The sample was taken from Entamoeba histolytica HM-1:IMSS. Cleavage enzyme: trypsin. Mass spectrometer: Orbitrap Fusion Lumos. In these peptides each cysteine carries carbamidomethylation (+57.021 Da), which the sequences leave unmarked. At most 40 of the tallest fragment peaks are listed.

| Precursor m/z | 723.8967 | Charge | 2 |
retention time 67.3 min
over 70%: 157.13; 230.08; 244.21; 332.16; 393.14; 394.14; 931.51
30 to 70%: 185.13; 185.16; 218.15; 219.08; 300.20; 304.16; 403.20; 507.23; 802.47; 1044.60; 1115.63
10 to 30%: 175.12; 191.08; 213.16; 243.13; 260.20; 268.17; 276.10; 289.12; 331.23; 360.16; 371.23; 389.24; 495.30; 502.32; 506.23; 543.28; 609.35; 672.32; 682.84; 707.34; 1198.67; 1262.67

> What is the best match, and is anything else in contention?
AIM[Oxidation]ALESNVLEIK, confident

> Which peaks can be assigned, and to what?
a2+ = 157.13, b2+ = 185.13, y2+ = 260.20, b3-CH4SO+ = 268.17, b3+ = 332.16, y3-H2O+ = 371.23, y3+ = 389.24, b4+ = 403.20, y4+ = 502.32, y7+ = 802.47, y8+ = 931.51, y9+ = 1044.60, y10+ = 1115.63, y11-CH4SO+ = 1198.67, y11+ = 1262.67

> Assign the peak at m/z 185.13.
m/z 185.13 corresponds to b2+, i.e. the first 2 residues (AI), charge 1+.

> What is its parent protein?
Serine/threonine-protein phosphatase (EHI_178880, C4LUV2), residues 30 to 42 (shared; other genes: 1).

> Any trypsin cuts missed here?
It has none.